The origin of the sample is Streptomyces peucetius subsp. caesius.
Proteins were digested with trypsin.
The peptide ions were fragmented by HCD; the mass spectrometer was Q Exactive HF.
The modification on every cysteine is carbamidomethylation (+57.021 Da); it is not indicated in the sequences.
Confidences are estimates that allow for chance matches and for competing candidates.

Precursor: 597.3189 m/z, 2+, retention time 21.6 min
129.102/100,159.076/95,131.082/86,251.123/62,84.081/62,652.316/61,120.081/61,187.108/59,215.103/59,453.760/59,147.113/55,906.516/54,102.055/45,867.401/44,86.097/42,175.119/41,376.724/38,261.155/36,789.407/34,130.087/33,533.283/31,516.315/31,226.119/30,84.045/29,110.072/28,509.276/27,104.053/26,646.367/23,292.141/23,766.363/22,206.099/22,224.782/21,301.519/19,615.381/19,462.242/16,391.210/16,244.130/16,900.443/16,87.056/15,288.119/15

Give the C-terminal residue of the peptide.
Lysine, i.e. K.

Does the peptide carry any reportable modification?
None to report.

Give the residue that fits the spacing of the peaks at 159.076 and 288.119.
Delta = 129.043; match: glutamate (E) (residue mass 129.043).

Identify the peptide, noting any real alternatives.
SAEPGHVAALNK
Estimated confidence: secure

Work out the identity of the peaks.
84.045 imm E-H2O, 84.081 imm K-NH3, 86.097 imm L/I, 87.056 imm N, 102.055 imm E, 110.072 imm H, 129.102 y1-H2O, 130.087 y1-NH3, 131.082 a2, 147.113 y1, 159.076 b2, 244.130 y2-NH3, 261.155 y2, 288.119 b3, 292.141 internal PGH, 376.724 y7^2+, 391.210 internal PGHV, 453.760 y9^2+, 462.242 internal PGHVA, 509.276 y10-H2O^2+, 516.315 y5, 533.283 internal PGHVAA, 615.381 y6, 906.516 y9

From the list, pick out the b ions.
b2 and b3.

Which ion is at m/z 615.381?
The signal at m/z 615.381 is annotated y6: the last 6 residues (VAALNK), charge 1+.

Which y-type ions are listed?
y1, y2, y5, y6, y7 and y9.

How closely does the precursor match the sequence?
The theoretical m/z is 597.3173, which gives an error of +2.7 ppm.